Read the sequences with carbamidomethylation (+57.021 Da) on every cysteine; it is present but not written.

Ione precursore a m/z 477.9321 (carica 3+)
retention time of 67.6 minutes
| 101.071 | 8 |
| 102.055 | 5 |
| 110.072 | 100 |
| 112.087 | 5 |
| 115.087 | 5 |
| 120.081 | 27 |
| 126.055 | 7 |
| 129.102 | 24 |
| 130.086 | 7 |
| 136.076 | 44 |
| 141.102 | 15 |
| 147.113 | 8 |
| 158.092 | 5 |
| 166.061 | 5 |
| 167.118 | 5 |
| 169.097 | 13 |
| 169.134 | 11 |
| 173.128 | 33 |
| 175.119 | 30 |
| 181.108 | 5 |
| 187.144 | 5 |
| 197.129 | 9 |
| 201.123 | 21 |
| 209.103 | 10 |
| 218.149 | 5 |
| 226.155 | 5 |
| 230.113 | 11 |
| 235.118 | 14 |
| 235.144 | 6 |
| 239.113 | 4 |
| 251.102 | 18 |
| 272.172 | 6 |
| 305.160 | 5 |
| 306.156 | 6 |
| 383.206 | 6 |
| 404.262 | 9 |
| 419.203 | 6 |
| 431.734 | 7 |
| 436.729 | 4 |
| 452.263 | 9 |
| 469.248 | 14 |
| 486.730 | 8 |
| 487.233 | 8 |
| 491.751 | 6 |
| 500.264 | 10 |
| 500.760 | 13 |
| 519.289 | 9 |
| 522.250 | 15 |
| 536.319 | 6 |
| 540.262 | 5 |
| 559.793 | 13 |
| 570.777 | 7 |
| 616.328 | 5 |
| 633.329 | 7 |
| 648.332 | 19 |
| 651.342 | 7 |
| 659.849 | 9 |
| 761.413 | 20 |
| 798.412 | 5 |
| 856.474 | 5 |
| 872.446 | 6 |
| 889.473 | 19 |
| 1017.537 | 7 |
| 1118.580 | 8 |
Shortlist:
* ISLTQQLEDTKR: 99%
Chemical formula: C60H106N18O22
Calculated mass: 1430.7729 Da
Intensity explained: 34%
Bond coverage: 10 of 11
Order taken from the database: T10-K11
Marked peaks:
ion	m/z
imm Q	101.071
imm E	102.055
imm R-17	112.087
y1-17	158.092
a2	173.128
y1	175.119
b2	201.123
y3	404.262
y7-17(2+)	436.729
y8-18(2+)	500.264
y8-17(2+)	500.760
y4	519.289
y9(2+)	559.793
y5	648.332
y11-17(2+)	651.342
y11(2+)	659.849
y6	761.413
y7-17	872.446
y7	889.473
y8	1017.537
y9	1118.580

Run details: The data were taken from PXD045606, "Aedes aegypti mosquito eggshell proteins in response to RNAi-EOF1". The analysed material came from Aedes aegypti aegypti. Aedes aegypti females were injected with dsRNA against eggshell organizing factor 1 (EOF1) or a firefly luciferase control, then blood fed. Eggshells from mature follicles were isolated and their proteins compared by proteomics to find proteins changed by EOF1 knockdown. Sample conditions: material: eggshell from mature ovarian follicles; extract: 6 M guanidine hydrochloride extraction, gel band; time: 4 days after blood meal. Proteolysis was carried out with trypsin. Measured on Q Exactive Plus.